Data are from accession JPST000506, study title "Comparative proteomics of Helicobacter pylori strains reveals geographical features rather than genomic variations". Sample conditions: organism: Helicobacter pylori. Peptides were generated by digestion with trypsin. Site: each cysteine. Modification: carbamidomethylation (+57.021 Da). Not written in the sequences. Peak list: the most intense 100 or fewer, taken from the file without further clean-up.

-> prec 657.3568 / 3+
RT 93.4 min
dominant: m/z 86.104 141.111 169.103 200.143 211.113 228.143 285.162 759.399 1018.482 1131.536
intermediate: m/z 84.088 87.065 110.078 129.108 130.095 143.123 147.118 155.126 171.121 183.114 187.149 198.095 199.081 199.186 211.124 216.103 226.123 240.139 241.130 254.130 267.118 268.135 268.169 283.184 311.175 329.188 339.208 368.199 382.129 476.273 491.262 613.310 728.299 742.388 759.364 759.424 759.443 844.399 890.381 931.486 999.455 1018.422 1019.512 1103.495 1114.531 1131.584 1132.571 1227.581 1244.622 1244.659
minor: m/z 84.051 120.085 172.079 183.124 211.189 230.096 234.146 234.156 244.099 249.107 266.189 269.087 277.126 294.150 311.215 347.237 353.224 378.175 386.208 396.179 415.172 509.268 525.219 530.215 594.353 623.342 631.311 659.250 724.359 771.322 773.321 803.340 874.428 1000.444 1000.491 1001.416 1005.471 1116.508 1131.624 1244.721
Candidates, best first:
1. NLGINTLLLSGDNRENVK - firm, 99%
Formula: C83H144N26O29 | Mass error: -5.4 ppm | Share of listed intensity explained: 31% | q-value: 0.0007 | Measured neutral mass: 1969.049 Da
Peaks accounted for: 147.118: y1, 759.399: y6, 874.428: y7, 931.486: y8, 1018.482: y9, 1131.584: y10, 1244.659: y11, 228.143: b2, 285.162: b3, 613.310: b6, 742.388: y6-NH3, 1000.491: y9-H2O, 1114.531: y10-NH3, 211.113: b2-NH3, 268.135: b3-NH3, 200.143: a2, 311.175: internal-INT-H2O, 329.188: internal-INT, 386.208: internal-GINT, 1132.571: y10 iso1
Likely interfering peptide: APAVLGNNEVDEHFELSK/3 at m/z 656.99, with 234.146: y2, 240.139: b3, 339.208: b4, 476.273: y4, 623.342: y5